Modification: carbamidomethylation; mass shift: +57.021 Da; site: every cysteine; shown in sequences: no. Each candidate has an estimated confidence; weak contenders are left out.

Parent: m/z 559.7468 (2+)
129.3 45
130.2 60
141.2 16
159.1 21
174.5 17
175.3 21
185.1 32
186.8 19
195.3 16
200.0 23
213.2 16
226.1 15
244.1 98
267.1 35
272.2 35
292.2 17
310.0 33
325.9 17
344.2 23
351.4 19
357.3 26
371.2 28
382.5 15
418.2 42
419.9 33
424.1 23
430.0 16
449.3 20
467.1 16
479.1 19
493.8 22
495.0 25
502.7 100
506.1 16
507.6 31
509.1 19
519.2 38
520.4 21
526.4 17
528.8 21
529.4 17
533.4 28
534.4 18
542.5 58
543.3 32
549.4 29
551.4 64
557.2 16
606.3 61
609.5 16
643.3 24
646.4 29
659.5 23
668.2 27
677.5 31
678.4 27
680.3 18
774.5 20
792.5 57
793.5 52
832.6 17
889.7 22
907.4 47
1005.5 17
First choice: NPDDASTWGR, probability 99%
Modified residues: none
Monoisotopic mass: 1117.4789 Da
Explained intensity: 25%
From protein: Protein translocase subunit SecA (secA, B7KUB4)
Species: Methylorubrum extorquens
Observed mass: 1117.479 Da
Fragment ions: 175.3 -> y1 | 418.2 -> y3 | 519.2 -> y4 | 606.3 -> y5 | 677.5 -> y6 | 792.5 -> y7 | 907.4 -> y8 | 502.7 -> y9²⁺ | 774.5 -> y7-H2O | 424.1 -> b4-H2O | 159.1 -> W immonium

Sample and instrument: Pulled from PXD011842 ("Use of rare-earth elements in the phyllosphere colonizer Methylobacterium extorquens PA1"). Source species: Methylorubrum extorquens PA1. Enzymatic digestion was performed using trypsin. How were the spectra acquired? On Orbitrap Fusion, using HCD. The fragment scans are low resolution (about ±0.5 m/z).